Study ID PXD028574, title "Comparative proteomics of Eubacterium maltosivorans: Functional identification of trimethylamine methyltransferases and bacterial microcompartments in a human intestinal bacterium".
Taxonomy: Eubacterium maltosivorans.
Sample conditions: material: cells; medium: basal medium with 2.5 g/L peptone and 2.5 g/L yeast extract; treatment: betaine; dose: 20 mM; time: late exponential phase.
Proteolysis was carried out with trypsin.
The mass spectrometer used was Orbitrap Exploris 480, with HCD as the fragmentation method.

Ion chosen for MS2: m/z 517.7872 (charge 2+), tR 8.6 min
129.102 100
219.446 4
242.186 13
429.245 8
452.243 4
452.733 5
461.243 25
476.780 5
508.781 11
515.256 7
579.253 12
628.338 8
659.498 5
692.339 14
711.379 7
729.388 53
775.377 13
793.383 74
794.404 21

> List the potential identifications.
IKTIM(ox)QER
Confidence in the match: 0.99
Lower-ranked matches: n/a

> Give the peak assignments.
* 579.253 = y4
* 692.339 = y5
* 793.383 = y6
* 461.243 = y7++
* 242.186 = b2
* 515.256 = y4-CH4SO
* 628.338 = y5-CH4SO
* 729.388 = y6-CH4SO
* 775.377 = y6-H2O
* 429.245 = y7-CH4SO++
* 452.243 = y7-H2O++
* 452.733 = y7-NH3++
* 508.781 = precursor-H2O++

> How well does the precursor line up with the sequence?
m/z (calc) = 517.7868; error = +0.8 ppm.